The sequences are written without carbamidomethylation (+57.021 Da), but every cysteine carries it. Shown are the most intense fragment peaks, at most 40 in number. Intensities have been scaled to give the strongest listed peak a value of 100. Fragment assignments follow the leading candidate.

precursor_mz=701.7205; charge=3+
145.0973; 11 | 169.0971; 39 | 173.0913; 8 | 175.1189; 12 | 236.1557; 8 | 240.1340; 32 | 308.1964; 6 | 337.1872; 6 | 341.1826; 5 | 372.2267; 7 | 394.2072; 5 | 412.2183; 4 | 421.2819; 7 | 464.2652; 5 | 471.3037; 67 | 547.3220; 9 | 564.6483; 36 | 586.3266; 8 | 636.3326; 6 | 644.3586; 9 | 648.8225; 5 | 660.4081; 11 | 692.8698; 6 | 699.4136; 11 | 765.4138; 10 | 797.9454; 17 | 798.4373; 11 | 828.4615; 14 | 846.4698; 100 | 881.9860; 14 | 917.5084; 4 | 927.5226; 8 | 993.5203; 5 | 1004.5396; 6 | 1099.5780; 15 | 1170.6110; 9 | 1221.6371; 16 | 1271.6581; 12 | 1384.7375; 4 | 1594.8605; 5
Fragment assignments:
  145.0973 a2
  169.0971 PA internal
  173.0913 b2
  175.1189 y1
  236.1557 y4++
  240.1340 PAA internal
  308.1964 PPL internal
  337.1872 PAAP internal
  341.1826 b4
  394.2072 b5-H2O
  412.2183 b5
  421.2819 PPLL internal
  464.2652 y8++
  471.3037 y4
  547.3220 PAAPPL internal
  586.3266 y5
  636.3326 y12++
  644.3586 y19+++
  692.8698 y13++
  699.4136 y6
  797.9454 y15++
  828.4615 y7
  846.4698 y16++
  881.9860 y17++
  917.5084 y18++
  927.5226 y8
  1099.5780 y10
  1170.6110 y11
  1271.6581 y12
  1384.7375 y13
  1594.8605 y15
Assignment: ATPAAPPLLTAGDVELDPAKR
Estimated confidence: 99%
Modifications: none
Calculated monoisotopic mass: 2102.1372 Da
Intensity explained: 81%
Protein's organism: Amycolatopsis mediterranei

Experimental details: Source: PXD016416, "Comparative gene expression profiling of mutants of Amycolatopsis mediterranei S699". The material is from Amycolatopsis mediterranei S699. Experimental condition: material: cells. Protease for the digest: trypsin. Instrument: Q Exactive.